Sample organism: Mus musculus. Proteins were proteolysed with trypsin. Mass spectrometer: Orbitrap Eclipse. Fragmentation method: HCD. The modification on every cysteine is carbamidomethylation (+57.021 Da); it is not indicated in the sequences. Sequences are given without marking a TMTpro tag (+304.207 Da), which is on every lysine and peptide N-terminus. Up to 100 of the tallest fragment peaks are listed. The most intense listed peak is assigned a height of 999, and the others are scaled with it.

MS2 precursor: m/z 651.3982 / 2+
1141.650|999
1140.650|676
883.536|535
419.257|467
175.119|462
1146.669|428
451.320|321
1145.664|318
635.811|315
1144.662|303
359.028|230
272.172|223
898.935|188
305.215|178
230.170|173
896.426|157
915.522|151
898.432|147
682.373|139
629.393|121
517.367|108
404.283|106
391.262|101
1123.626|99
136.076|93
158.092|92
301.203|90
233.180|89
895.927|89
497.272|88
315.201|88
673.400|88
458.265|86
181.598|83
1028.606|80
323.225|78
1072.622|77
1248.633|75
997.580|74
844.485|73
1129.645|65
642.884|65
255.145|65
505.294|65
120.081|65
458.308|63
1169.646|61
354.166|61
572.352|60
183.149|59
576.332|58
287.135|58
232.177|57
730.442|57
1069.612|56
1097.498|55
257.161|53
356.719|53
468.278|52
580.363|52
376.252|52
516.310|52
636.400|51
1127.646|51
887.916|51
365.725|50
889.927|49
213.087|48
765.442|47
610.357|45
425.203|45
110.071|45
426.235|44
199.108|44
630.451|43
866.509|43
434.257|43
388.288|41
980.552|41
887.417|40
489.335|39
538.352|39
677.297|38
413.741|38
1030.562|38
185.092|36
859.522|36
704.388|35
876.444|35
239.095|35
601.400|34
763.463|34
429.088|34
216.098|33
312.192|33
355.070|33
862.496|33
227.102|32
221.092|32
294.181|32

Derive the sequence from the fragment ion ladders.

Precursor (2+) at m/z 651.3982: neutral mass 1300.782 Da.

For the y series, read from the C-terminus and start from water plus a proton (19.018):
y1 175.119: +156.101 = R
y? 458.308: +283.189 = a stretch that the mass alone does not identify
y? 572.352: +114.044 = N
y? 673.400: +101.048 = T
y? 883.536: +210.136 = a gap, perhaps L/I + P
The gap from the last y ion to the whole peptide (MH+) is 418.25, which corresponds to N with the terminal +304.21

Reading the b ions from the N-terminus, with a proton (1.007) as the start:
b1 419.257: +418.250 = N with the terminal +304.21
b2 516.310: +97.053 = P
b3 629.393: +113.083 = L/I
b4 730.442: +101.049 = T
b5 844.485: +114.043 = N
b6 915.522: +71.037 = A
b7 1028.606: +113.084 = L/I
Delta mass, final b ion to full peptide (MH+ minus water): 255.17 = a gap, perhaps R + V

Given the precursor mass, the b ion at 1028.606 and the y ion at 175.119 break bonds that are 99.07 apart: V

Peptide match NPITNALVR; calc. mass 1300.779 Da. These steps cannot tell L from I.

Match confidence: 0.99
Fragment annotation:
158.092	y1-NH3
175.119	y1
257.161	y2-NH3
287.135	internal-TNA
294.181	internal-PIT-H2O
305.215	intact tag
312.192	internal-PIT
391.262	a1
419.257	b1
426.235	internal-PITN
458.308	y4
497.272	internal-PITNA
516.310	b2
572.352	y5
601.400	a3
610.357	internal-PITNAL
629.393	b3
642.884	prec-NH3++
673.400	y6
730.442	b4
844.485	b5
866.509	y8-NH3
883.536	y8
915.522	b6
1028.606	b7